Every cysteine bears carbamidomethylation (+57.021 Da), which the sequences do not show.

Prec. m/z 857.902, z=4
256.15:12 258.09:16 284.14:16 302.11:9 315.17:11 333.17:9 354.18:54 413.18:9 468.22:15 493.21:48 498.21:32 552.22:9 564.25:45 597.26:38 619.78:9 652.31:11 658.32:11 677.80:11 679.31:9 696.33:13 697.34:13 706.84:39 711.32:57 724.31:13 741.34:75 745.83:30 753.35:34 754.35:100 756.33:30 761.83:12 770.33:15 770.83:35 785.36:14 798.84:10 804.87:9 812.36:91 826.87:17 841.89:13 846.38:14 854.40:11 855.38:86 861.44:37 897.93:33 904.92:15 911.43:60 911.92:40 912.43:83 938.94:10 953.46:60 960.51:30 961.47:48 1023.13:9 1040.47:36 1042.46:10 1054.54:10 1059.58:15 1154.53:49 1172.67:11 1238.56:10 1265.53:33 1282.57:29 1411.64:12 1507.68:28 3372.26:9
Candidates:
  VTCHPEKGDVDDWIGLVPQQNEVTFACEGK (prob. 0.99)
PTMs: only the fixed ones | Elemental formula: C148H226N40O50S2 | Explained intensity: 63% | Species: Toxoplasma gondii | Precursor neutral mass: 3427.579 Da | Residues whose order the peaks leave open: V1-H4, P5-E6, K7-D11, D12-W13, P18-Q19, E28-K30
Annotated peaks: {"y3": 333.17, "y4": 493.21, "y5": 564.25, "y6": 711.32, "y7": 812.36, "y8": 911.43, "y9": 1040.47, "y10": 1154.53, "y11": 1282.57, "y13": 1507.68, "y13++": 754.35, "b4": 498.21, "b6": 724.31, "b11": 1238.56, "b11++": 619.78, "b13++": 770.33, "b14++": 826.87, "b15++": 855.38, "b16++": 911.92, "b17++": 961.47, "y3-H2O": 315.17, "y11-NH3": 1265.53, "y13-NH3++": 745.83, "b13-NH3++": 761.83, "b15-H2O++": 846.38, "int. DW": 302.11, "int. PQQ": 354.18, "int. PQQN": 468.22, "int. PQQNE": 597.26, "b16++ 13C": 912.43}

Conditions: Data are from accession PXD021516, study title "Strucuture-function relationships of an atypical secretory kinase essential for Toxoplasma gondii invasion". The biological material was derived from Toxoplasma gondii GT1. The proteins underwent trypsin digestion. Instrument = Q Exactive Plus.